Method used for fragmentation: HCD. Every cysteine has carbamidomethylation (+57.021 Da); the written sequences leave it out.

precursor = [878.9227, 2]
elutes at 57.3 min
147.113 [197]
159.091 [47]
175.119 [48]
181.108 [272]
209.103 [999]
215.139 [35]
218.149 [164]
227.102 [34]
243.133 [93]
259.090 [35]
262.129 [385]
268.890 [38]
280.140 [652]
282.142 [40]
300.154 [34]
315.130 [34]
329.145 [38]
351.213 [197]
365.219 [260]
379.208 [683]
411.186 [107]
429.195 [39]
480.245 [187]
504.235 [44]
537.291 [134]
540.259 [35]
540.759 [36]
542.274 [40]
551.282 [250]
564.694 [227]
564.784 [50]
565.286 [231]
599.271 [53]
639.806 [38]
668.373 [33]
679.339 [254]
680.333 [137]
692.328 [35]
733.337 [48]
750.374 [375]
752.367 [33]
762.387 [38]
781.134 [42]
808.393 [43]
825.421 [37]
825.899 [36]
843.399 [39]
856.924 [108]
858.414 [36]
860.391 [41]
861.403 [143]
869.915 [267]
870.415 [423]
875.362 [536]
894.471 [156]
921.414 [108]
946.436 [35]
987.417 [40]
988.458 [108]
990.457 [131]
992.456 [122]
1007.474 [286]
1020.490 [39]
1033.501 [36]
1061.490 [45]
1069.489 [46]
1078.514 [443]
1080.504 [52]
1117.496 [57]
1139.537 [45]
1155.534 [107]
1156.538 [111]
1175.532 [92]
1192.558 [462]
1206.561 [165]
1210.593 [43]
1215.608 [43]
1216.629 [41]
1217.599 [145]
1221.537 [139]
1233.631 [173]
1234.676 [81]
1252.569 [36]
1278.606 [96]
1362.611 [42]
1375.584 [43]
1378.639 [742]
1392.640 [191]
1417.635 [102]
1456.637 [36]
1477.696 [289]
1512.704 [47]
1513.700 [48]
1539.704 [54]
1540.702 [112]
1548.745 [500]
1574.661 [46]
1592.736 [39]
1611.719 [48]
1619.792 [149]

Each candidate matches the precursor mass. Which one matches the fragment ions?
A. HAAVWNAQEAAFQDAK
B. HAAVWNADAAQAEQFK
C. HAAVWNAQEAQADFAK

C fits best. Ion types: b and y; matched: 17 for A, 17 for B and 22 for C.

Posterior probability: 99%
Annotation: b2 at 209.10 | y12 at 1378.64 | b4 at 379.21 | b3 at 280.14 | y14 at 1548.75 | y11 at 1192.56 | b10 at 1078.51 | p-NH3 2+ at 870.42 | b3-H2O at 262.13 | b7 at 750.37 | y13 at 1477.70 | b9 at 1007.47 | a2 at 181.11 | p-H2O 2+ at 869.92 | y3 at 365.22 | b6 at 679.34 | y5 at 551.28 | b5 at 565.29 | a4 at 351.21 | y1 at 147.11 | b13 at 1392.64 | y4 at 480.25 | b11 at 1206.56 | y2 at 218.15 | y15 at 1619.79 | b8-NH3 at 861.40 | a5 at 537.29 | b9-NH3 at 990.46 | y11-NH3 at 1175.53 | b14 at 1539.70 | b7-NH3 at 733.34 | W immonium at 159.09 | b10-NH3 at 1061.49 | b9 2+ at 504.24 | b13-NH3 at 1375.58 | b15-H2O at 1592.74 | internal AQE at 329.15 | internal QAD at 315.13